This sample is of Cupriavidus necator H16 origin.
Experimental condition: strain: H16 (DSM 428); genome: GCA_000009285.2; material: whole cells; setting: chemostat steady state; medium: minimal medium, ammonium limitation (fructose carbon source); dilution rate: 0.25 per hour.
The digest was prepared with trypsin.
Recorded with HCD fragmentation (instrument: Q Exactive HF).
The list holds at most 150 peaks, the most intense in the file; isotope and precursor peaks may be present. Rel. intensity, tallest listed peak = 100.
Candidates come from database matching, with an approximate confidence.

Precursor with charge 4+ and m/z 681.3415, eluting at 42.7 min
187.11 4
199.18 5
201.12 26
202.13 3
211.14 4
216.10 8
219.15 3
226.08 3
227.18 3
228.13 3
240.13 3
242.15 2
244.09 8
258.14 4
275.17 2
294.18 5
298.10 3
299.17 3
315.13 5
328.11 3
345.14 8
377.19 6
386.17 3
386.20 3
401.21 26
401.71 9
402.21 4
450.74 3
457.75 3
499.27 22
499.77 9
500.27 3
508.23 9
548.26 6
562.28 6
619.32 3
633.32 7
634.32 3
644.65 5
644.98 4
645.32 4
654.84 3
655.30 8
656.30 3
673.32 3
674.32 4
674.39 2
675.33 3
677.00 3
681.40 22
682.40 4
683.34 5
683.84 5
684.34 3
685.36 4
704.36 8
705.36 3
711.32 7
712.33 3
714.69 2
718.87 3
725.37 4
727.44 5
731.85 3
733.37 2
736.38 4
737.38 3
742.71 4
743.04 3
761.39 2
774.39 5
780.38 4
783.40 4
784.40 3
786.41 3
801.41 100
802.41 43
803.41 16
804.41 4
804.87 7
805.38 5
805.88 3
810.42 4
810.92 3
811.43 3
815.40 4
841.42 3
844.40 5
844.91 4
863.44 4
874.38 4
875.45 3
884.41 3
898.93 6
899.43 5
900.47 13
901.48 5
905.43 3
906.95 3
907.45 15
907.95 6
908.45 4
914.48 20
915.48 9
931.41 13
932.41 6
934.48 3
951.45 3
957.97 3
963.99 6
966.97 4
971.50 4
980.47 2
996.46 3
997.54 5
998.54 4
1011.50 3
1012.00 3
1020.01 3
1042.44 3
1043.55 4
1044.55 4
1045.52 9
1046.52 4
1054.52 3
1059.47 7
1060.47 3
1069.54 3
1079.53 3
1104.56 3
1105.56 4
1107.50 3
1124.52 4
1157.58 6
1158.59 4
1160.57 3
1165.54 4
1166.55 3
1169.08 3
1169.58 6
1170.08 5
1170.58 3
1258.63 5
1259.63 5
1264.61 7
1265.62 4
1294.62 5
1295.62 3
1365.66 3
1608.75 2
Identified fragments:
mz,ion
294.18,y2+ +FK
562.28,y4+ +HM
633.32,y5+ +A
704.36,y6+ +A
801.41,y7+ +P
401.21,y7++
457.75,y8++ +L
1157.58,y10+ +NE
1258.63,y11+ +T
898.93,y17++
1104.56,y21++
1169.08,y22++ +E
841.42,y24+++ +GQ
201.12,b2+ +TV
258.14,b3+ +G
386.20,b4+ +Q
1365.66,b14+
683.34,b14++
783.40,b16++ +VT
1045.52,b21++
240.13,b3-H2O+
1160.57,b12-NH3+
674.32,b14-H2O++
774.39,b16-H2O++
211.14,int(LP)
216.10,int(TN)
226.08,int(NE-H2O)
228.13,int(VQ)
242.15,int(QI)
244.09,int(NE)
299.17,int(AVQ)
315.13,int(GQE)
345.14,int(TNE)
377.19,int(PAAH)
386.17,int(GQEA)
508.23,int(PAAHM)
655.30,int(PAAHMF)
202.13,b2+ isotope
401.71,y7++ isotope
402.21,y7++ 2nd isotope
634.32,y5+ isotope
656.30,int(PAAHMF) isotope
683.84,b14++ isotope
684.34,b14++ 2nd isotope
705.36,y6+ isotope
802.41,y7+ isotope
803.41,y7+ 2nd isotope
804.41,y7+ 3rd isotope
899.43,y17++ isotope
1158.59,y10+ isotope
1169.58,y22++ isotope
1170.08,y22++ 2nd isotope
1170.58,y22++ 3rd isotope
1259.63,y11+ isotope
Candidate: TVGQEAVQIHGGMGVTNELPAAHMFK
Chance of being right: 99%
Alternatives: none close
Precursor error: +0.1 ppm; Matched intensity: 50%; Bond coverage: 14 of 25; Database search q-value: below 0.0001; Protein: Acyl-CoA dehydrogenase (H16_A1068, Q0KCR2); Organism: Cupriavidus necator; Precursor neutral mass: 2721.337 Da; Order taken from the database: T1-V2, A6-I9, H10-G14, N17-E18, H23-M24, F25-K26